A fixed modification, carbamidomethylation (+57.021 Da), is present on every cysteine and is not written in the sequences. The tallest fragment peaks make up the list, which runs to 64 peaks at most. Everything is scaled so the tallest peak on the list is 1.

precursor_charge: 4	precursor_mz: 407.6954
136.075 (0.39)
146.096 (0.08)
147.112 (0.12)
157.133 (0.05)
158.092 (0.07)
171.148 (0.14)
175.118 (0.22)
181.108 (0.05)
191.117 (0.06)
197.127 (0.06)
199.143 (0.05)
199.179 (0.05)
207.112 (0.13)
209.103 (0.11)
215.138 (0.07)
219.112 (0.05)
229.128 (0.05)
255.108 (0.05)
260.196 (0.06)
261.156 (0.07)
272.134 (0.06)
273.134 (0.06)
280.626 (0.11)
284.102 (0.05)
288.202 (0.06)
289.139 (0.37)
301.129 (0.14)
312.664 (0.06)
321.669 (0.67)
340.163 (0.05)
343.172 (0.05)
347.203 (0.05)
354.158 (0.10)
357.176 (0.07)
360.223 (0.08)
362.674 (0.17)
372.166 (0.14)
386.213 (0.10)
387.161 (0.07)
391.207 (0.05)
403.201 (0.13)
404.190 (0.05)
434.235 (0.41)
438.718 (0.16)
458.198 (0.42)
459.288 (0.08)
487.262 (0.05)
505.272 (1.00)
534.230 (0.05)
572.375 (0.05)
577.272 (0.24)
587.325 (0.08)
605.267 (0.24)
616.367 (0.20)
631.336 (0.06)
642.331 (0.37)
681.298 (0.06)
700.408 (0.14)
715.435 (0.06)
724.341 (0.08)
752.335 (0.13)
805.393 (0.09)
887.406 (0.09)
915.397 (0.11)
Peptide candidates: {"ADRDFFAYHASTAR": "99%"}
Modifications: none
Formula: C72H102N22O22
Precursor mass error: -0.9 ppm
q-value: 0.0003
Order not shown by the fragments: A1-R3, T12-A13
Explained peaks: 136.075 -> imm Y, 158.092 -> y1-NH3, 175.118 -> y1, 181.108 -> int(HA-CO), 191.117 -> int(FA-CO), 209.103 -> int(HA), 219.112 -> int(FA), 229.128 -> y2-NH3, 272.134 -> int(DR), 273.134 -> int(YH-CO), 301.129 -> int(YH), 312.664 -> y6-H2O++, 321.669 -> y6++, 343.172 -> b3, 347.203 -> y3, 372.166 -> int(AYH), 387.161 -> int(DRD), 403.201 -> y7++, 434.235 -> y4, 438.718 -> y8++, 458.198 -> b4, 487.262 -> y5-H2O, 505.272 -> y5, 534.230 -> int(DRDF), 577.272 -> y10-NH3++, 605.267 -> b5, 642.331 -> y6, 724.341 -> a6, 752.335 -> b6, 805.393 -> y7

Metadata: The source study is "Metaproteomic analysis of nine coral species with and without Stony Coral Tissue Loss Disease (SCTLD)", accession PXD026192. The sample: organism: Dichocoenia stokesii; material: coral nubbin (tissue with skeleton). Proteins were proteolysed with trypsin. Source instrument: Orbitrap Fusion Lumos.